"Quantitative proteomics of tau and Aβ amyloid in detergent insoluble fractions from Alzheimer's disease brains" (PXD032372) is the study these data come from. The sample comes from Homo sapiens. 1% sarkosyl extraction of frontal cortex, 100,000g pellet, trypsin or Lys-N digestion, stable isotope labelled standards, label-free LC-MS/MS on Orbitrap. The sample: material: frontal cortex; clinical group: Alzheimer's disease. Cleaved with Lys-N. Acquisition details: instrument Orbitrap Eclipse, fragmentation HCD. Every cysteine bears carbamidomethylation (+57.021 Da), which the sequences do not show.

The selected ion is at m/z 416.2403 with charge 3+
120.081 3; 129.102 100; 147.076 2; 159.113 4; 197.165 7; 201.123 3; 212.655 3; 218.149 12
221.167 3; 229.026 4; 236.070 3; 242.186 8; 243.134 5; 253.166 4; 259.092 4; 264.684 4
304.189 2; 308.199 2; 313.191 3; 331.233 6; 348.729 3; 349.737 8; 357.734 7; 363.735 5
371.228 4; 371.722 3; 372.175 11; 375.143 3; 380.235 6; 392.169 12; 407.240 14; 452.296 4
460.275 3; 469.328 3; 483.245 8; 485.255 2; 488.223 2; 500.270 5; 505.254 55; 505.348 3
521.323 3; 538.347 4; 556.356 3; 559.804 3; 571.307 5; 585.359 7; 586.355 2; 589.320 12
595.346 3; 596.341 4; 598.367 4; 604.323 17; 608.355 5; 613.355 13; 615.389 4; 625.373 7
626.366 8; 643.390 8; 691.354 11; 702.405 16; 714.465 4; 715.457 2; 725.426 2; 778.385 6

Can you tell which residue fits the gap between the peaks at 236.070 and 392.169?
Between the peaks lies a gap of 156.099, matching arginine (R), for which the residue mass is 156.101.

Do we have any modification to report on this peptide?
No modification to report.

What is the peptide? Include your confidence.
KRLASSVLRCG
Probability correct: 98%
Lower-ranked matches: nothing close

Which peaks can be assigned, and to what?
{"y2": 236.070, "y3": 392.169, "y4": 505.254, "y5": 604.323, "y6": 691.354, "y7": 778.385, "y10++": 559.804, "b4": 469.328, "b5": 556.356, "b6": 643.390, "y3-NH3": 375.143, "y4-NH3": 488.223, "b4-NH3": 452.296, "b5-H2O": 538.347, "b6-H2O": 625.373, "b6-NH3": 626.366, "b6-H2O++": 313.191, "b7-NH3": 725.426, "a6": 615.389}

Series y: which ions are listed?
y2, y3, y4, y5, y6, y7 and y10.